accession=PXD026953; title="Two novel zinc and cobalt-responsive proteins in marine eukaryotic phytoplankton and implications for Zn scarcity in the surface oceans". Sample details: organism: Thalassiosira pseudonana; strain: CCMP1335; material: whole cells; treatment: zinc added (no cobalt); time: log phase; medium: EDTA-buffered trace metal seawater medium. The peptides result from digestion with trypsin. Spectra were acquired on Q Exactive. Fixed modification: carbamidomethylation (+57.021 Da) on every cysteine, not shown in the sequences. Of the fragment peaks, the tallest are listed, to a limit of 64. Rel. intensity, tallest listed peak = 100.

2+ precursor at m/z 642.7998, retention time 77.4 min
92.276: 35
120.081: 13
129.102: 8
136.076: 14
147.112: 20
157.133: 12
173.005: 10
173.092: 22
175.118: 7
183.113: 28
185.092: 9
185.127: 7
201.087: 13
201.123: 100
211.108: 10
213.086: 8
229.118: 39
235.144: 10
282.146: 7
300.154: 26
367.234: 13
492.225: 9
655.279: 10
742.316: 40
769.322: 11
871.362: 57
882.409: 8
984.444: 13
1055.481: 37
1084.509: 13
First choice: AETTLNYGMER
Probability correct: 95%
Elemental formula: C53H85N15O20S; Precursor mass error: +2.7 ppm; Matched intensity: 18%; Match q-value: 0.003; Observed mass: 1283.585 Da; Order taken from the database: A1-E2, G8-E10
Assigned peaks: imm(Y) = 136.076 | a2 = 173.092 | y1 = 175.118 | b2 = 201.087 | y4 = 492.225 | y5 = 655.279 | y6 = 769.322 | y7 = 882.409 | y9 = 1084.509
Further peaks fit a co-eluting peptide: EVAIECNSFSK, 2+, precursor 642.30. Ions: y1 = 147.112 | b2 = 229.118 | b3 = 300.154 | y6 = 742.316 | y7 = 871.362 | y8 = 984.444 | y9 = 1055.481